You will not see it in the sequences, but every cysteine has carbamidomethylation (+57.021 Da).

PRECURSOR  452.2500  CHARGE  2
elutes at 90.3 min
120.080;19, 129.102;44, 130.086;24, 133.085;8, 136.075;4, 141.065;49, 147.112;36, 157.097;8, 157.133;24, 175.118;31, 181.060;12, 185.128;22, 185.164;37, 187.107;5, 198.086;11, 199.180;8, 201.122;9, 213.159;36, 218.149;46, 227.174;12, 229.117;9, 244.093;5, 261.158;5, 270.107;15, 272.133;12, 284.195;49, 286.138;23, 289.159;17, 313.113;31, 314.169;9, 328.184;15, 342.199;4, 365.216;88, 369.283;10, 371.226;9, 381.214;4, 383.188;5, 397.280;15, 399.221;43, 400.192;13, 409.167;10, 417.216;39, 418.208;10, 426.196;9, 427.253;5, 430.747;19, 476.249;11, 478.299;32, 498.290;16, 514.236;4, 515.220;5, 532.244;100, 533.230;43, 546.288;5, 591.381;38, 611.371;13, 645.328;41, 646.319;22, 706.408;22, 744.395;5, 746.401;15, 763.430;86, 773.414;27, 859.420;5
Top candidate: [+43.0058]-PGDLIFAK
ID confidence: very strong, 99%
Lower-ranked matches: n/a
Modified residues: carbamylation on the N-terminus | Chemical formula: C42H66N10O12 | Theoretical neutral mass: 902.4862 Da | Precursor mass error: -0.8 ppm | Intensity explained: 45% | Cleavages seen: 7 of 7 | Protein: PC4 and SFRS1-interacting protein (PSIP1, O75475) | Position in protein: 7-14 | Taxon: Homo sapiens | Observed mass: 902.485 Da | Order not shown by the fragments: none
Assignments: 120.080 [imm F] | 129.102 [y1-H2O] | 130.086 [y1-NH3] | 141.065 [b1] | 147.112 [y1] | 198.086 [b2] | 201.122 [y2-NH3] | 218.149 [y2] | 286.138 [internal GDL] | 313.113 [b3] | 342.199 [internal DLI] | 365.216 [y3] | 399.221 [internal GDLI] | 426.196 [b4] | 478.299 [y4] | 591.381 [y5] | 706.408 [y6] | 746.401 [y7-NH3] | 763.430 [y7]

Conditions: The sample was obtained from Homo sapiens. Experimental condition: run type: fraction series; strain: HEK293; material: cells; dose: 1 mg peptide; fraction: 01. The sample was digested using trypsin. Tandem mass spectra were obtained by HCD.